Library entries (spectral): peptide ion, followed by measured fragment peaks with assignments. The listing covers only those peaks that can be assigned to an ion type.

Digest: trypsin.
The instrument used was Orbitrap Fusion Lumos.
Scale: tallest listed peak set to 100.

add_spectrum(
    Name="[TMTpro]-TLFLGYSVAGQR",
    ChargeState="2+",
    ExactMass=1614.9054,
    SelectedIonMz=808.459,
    msms={175.119: (59, "y1"), 305.215: (42, "intact tag"), 406.261: (82, "b1"), 414.207: (32, "y4-17"), 431.235: (31, "y4"), 491.350: (19, "a2"), 519.347: (54, "b2"), 617.333: (24, "y6"), 666.413: (89, "b3"), 779.499: (54, "b4"), 799.451: (43, "parent-18^2+"), 836.516: (38, "b5"), 837.422: (85, "y8"), 950.503: (46, "y9"), 999.582: (31, "b6"), 1086.608: (38, "b7"), 1097.575: (77, "y10"), 1210.654: (100, "y11")}
)
Certainty: 0.99

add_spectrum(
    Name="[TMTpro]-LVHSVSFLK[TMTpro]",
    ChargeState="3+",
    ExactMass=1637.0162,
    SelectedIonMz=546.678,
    msms={110.071: (58, "imm. H"), 225.098: (4, "int(HS)"), 305.214: (15, "intact tag"), 327.716: (72, "b3^2+"), 362.227: (63, "b4-18^2+"), 371.232: (64, "b4^2+"), 411.760: (10, "b5-18^2+"), 418.299: (39, "b1"), 420.766: (7, "b5^2+"), 451.320: (63, "y1"), 455.277: (42, "b6-18^2+"), 464.283: (15, "b6^2+"), 517.367: (100, "b2"), 564.404: (42, "y2"), 626.430: (5, "a3"), 654.426: (12, "b3"), 711.472: (16, "y3"), 741.452: (4, "b4"), 798.503: (36, "y4"), 897.571: (8, "y5"), 984.609: (5, "y6")}
)
Certainty: 0.99

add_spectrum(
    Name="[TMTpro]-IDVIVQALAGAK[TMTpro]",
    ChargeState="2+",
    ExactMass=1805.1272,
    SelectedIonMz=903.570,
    msms={305.214: (23, "intact tag"), 390.303: (18, "a1"), 418.298: (46, "b1"), 451.320: (52, "y1"), 522.359: (21, "y2"), 533.325: (100, "b2"), 579.377: (75, "y3"), 632.393: (79, "b3"), 650.415: (67, "y4"), 745.477: (82, "b4"), 763.498: (34, "y5"), 834.535: (33, "y6"), 844.545: (49, "b5"), 945.567: (12, "y7-17"), 962.591: (24, "y7"), 963.598: (24, "y7 isotope"), 972.602: (34, "b6"), 973.606: (37, "b6 isotope"), 1043.640: (39, "b7"), 1044.643: (48, "y8-17"), 1061.661: (24, "y8"), 1062.665: (27, "y8 isotope"), 1156.724: (19, "b8"), 1157.727: (34, "y9-17"), 1174.744: (11, "y9"), 1227.756: (12, "b9")}
)
Certainty: 0.99

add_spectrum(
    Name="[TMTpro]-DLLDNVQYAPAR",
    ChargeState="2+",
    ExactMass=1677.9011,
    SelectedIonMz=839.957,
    msms={175.119: (9, "y1"), 305.214: (8, "intact tag"), 326.181: (19, "y3-17"), 343.208: (18, "y3"), 414.245: (9, "y4"), 420.242: (32, "b1"), 533.325: (15, "b2"), 577.306: (6, "y5"), 646.409: (15, "b3"), 761.436: (33, "b4"), 804.438: (6, "y7"), 830.954: (10, "parent-18^2+"), 831.441: (11, "parent-17^2+"), 875.474: (25, "b5"), 901.454: (8, "y8-17"), 918.477: (100, "y8"), 974.548: (14, "b6"), 1033.500: (17, "y9"), 1102.605: (16, "b7"), 1146.588: (13, "y10"), 1259.672: (63, "y11"), 1265.665: (9, "b8"), 1336.705: (9, "b9")}
)
Certainty: 0.99